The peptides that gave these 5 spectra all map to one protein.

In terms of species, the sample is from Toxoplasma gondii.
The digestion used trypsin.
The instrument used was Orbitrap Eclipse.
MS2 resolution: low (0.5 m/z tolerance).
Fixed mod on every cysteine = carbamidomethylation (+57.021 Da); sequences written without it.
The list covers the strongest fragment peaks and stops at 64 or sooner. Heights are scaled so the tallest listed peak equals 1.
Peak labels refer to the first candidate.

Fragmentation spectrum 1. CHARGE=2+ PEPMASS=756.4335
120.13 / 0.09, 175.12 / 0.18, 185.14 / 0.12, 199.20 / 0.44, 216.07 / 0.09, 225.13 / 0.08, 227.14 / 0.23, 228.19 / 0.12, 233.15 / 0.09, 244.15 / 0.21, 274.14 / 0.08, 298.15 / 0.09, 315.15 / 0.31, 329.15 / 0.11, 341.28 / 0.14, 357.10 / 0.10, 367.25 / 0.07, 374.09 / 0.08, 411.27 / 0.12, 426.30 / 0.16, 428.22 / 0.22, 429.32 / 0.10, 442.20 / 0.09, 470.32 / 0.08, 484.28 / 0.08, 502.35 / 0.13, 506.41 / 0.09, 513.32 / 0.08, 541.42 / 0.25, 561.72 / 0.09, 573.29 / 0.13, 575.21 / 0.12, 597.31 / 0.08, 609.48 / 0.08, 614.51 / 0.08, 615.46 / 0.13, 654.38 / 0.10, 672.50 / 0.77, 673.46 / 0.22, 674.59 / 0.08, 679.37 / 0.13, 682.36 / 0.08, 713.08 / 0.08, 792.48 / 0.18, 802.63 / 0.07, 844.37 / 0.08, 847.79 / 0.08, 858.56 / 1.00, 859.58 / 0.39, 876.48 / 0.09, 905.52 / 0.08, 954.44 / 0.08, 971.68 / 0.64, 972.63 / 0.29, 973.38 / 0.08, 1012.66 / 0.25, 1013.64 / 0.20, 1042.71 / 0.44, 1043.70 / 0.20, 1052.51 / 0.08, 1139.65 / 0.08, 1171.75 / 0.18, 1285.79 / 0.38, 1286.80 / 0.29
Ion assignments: 175.12 = y1; 274.14 = y2; 502.35 = y4; 615.46 = y5; 672.50 = y6; 858.56 = y7; 971.68 = y8; 1042.71 = y9; 1171.75 = y10; 1285.79 = y11; 227.14 = b2; 341.28 = b3; 470.32 = b4; 541.42 = b5; 654.38 = b6; 1139.65 = b10; 484.28 = y4-H2O; 597.31 = y5-H2O; 199.20 = a2; 513.32 = a5; 673.46 = y6 isotope; 859.58 = y7 isotope; 972.63 = y8 isotope; 1043.70 = y9 isotope; 1286.80 = y11 isotope
Best match: LINEALWGIEVVR (99%)

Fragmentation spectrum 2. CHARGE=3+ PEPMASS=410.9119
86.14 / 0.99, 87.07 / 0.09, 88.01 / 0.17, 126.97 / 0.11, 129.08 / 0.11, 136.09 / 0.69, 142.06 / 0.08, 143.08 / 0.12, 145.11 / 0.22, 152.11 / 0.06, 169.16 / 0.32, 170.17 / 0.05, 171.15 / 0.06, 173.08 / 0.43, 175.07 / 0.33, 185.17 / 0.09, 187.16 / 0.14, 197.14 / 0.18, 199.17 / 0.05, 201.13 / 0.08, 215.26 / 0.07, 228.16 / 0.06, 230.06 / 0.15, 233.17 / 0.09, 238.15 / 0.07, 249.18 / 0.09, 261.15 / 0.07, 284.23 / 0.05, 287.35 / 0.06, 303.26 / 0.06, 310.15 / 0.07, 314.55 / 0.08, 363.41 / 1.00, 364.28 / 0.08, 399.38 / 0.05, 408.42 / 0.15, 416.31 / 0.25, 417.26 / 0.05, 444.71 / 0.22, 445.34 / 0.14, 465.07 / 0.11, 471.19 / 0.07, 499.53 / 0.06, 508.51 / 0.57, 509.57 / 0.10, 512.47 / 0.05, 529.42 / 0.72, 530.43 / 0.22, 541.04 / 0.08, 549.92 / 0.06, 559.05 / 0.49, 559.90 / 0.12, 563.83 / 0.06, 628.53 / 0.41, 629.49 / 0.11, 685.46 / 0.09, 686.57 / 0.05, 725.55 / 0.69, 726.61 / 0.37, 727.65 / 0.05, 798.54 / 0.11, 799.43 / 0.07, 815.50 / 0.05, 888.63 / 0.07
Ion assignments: 175.07 = y1; 303.26 = y2; 152.11 = y2²⁺; 416.31 = y3; 529.42 = y4; 628.53 = y5; 314.55 = y5²⁺; 725.55 = y6; 363.41 = y6²⁺; 888.63 = y7; 444.71 = y7²⁺; 173.08 = b2; 230.06 = b3; 815.50 = b8; 408.42 = b8²⁺; 465.07 = b9²⁺; 512.47 = y4-NH3; 88.01 = a1; 145.11 = a2; 86.14 = imm L/I; 136.09 = imm Y; 417.26 = y3 isotope; 530.43 = y4 isotope; 629.49 = y5 isotope; 726.61 = y6 isotope
Best match: DGGLYPVLLKR (99%)

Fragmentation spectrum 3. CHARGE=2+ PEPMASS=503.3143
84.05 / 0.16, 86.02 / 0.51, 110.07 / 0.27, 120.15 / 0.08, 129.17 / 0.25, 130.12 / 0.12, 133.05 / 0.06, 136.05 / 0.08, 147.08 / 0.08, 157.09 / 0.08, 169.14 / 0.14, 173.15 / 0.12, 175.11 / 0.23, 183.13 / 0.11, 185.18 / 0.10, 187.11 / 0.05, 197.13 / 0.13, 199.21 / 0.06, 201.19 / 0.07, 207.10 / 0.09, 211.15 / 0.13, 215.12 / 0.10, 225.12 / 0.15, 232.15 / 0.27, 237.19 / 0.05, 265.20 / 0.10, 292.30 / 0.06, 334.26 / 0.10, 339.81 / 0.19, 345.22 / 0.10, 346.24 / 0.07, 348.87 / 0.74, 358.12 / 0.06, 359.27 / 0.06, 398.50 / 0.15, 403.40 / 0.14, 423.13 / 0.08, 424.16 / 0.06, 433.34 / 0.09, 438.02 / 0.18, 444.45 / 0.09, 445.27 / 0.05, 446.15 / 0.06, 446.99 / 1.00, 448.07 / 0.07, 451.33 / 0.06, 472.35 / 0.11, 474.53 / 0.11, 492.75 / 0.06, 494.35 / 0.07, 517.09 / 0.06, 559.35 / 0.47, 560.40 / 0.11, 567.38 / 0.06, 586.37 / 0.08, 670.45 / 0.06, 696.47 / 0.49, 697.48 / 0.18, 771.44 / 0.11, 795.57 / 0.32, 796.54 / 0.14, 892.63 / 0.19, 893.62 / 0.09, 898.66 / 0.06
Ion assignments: 175.11 = y1; 472.35 = y4; 559.35 = y5; 696.47 = y6; 348.87 = y6²⁺; 795.57 = y7; 398.50 = y7²⁺; 892.63 = y8; 446.99 = y8²⁺; 211.15 = b2; 157.09 = y1-H2O; 292.30 = b3-H2O; 183.13 = a2; 494.35 = parent-H2O²⁺; 110.07 = imm H; 560.40 = y5 isotope; 697.48 = y6 isotope; 796.54 = y7 isotope; 893.62 = y8 isotope
Best match: IPVHSALLR (99%)

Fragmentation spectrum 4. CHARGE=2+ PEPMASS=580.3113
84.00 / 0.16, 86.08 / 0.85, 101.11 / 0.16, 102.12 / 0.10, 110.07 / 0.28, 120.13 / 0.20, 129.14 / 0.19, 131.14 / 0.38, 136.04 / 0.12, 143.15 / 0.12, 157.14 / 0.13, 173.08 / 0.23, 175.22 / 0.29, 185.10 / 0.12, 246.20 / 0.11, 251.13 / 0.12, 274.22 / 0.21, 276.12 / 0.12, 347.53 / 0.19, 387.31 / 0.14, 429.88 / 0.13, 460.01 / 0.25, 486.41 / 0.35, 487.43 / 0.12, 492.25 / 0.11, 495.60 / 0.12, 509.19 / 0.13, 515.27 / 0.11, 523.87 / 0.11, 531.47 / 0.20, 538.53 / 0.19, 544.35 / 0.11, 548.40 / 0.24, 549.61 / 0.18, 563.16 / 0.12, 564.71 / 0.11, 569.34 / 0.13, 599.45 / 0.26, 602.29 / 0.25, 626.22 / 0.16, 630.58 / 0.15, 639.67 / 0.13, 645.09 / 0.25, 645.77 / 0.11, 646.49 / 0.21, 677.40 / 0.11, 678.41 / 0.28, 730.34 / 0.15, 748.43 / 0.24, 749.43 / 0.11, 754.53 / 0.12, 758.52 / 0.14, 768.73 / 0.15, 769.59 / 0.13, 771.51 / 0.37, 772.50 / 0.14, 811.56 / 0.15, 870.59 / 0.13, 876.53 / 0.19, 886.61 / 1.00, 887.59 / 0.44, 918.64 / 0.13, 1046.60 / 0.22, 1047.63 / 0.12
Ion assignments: 175.22 = y1; 387.31 = y3; 486.41 = y4; 599.45 = y5; 771.51 = y7; 886.61 = y8; 1046.60 = y9; 523.87 = y9²⁺; 157.14 = y1-H2O; 754.53 = y7-NH3; 246.20 = a2; 274.22 = b2 or y2; 487.43 = y4 isotope; 772.50 = y7 isotope; 887.59 = y8 isotope; 1047.63 = y9 isotope
Best match: LCDGDIVIVR (99%)

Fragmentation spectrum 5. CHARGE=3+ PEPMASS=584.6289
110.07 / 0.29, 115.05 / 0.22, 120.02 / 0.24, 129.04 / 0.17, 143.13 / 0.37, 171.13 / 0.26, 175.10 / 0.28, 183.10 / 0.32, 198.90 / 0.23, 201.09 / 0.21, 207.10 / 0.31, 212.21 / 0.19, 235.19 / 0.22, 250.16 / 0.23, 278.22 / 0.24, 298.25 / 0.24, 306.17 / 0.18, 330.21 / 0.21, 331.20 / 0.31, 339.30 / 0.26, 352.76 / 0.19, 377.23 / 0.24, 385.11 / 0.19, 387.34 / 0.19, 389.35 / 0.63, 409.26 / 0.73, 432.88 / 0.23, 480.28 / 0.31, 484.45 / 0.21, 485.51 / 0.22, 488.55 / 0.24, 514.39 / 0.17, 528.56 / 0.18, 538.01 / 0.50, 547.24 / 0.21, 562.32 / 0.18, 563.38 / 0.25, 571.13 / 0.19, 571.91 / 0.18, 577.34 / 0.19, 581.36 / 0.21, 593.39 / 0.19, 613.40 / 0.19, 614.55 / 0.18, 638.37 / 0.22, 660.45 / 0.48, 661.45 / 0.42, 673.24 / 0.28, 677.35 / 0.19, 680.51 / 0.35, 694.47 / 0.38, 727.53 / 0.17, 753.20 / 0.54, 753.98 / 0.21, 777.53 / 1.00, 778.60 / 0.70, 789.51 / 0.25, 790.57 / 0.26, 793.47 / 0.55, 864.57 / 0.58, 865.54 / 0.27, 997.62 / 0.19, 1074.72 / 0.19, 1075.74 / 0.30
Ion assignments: 175.10 = y1; 409.26 = y3; 480.28 = y4; 593.39 = y5; 680.51 = y6; 777.53 = y7; 389.35 = y7²⁺; 864.57 = y8; 432.88 = y8²⁺; 1074.72 = y10; 538.01 = y10²⁺; 143.13 = b2; 377.23 = b4; 563.38 = b6; 488.55 = b10²⁺; 789.51 = b16²⁺; 212.21 = b3-H2O; 115.05 = a2; 110.07 = imm H; 120.02 = imm F; 865.54 = y8 isotope
Best match: AASFADDPLSPSLAPHR (99%)

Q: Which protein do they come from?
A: GYF domain-containing protein (TGME49_311880, A0A125YI95).

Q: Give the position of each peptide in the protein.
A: IPVHSALLR (240-248), AASFADDPLSPSLAPHR (429-445), DGGLYPVLLKR (537-547), LINEALWGIEVVR (574-586), LCDGDIVIVR (647-656).

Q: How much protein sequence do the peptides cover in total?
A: Residues covered: 60; residues in the protein: 728; coverage: 8%.